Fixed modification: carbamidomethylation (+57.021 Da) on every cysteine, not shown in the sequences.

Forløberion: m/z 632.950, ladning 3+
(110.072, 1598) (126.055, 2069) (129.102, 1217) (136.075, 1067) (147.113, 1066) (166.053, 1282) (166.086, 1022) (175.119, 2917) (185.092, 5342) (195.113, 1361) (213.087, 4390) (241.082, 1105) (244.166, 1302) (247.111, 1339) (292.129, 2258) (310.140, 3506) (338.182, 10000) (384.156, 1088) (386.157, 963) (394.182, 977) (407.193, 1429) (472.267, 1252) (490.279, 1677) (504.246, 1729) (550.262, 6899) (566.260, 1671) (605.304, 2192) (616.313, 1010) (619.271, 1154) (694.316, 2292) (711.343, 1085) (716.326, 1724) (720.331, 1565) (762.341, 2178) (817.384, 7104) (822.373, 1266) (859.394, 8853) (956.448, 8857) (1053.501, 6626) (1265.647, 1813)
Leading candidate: IEHGEQQEEPDDW(ox)LR
P(correct): 75%
Observed mass: 1895.828 Da
What each peak is:
mz,ion
817.384,y6
175.119,y1
694.316,b6
605.304,y4
490.279,y3
566.260,b5
110.072,Imm-H
720.331,y5
822.373,b7
472.267,y3-H2O

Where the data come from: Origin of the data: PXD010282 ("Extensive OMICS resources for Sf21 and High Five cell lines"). The study's record names Spodoptera frugiperda and Trichoplusia ni. Sample details: strain: Sf21; material: cells; extract: tryptic peptides, high pH reversed-phase prefractionated; method: MaxQuant Andromeda peak list, HCD FTMS. The proteins were cleaved with trypsin. The peak lists were processed by MaxQuant, which moves fragments of known charge to their 1+ m/z.